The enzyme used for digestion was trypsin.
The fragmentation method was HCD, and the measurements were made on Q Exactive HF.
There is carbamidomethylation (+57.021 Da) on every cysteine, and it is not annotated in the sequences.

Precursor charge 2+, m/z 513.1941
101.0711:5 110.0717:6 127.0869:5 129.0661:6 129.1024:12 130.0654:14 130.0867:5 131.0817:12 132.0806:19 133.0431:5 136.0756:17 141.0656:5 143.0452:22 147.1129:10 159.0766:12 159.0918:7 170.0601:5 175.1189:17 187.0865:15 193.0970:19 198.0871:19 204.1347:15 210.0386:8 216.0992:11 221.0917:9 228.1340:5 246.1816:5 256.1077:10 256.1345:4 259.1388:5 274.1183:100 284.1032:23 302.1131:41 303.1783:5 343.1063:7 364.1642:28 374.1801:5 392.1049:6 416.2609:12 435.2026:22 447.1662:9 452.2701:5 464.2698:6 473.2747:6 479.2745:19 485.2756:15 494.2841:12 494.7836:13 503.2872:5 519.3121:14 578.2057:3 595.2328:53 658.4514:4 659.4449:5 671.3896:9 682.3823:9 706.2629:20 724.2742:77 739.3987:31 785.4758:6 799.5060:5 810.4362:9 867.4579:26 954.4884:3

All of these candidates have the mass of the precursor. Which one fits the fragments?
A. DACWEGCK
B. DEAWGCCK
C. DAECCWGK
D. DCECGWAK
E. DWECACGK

DWECACGK, choice E. Per candidate, the matched b and y ions number 2 for A, 1 for B, 2 for C, 1 for D and 7 for E.

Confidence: 0.99
Interpreted peaks: 274.12: a2+, 724.27: y6+, 595.23: y5+, 302.11: b2+, 364.16: y3+, 284.10: b2-H2O+, 435.20: y4+, 706.26: y6-H2O+, 204.13: y2+, 129.10: y1-H2O+, 147.11: y1+, 447.17: y7-NH3++, 159.09: Imm-W, 392.10: int CAC, 133.04: Imm-C(cam), 130.09: y1-NH3+, 578.21: y5-NH3+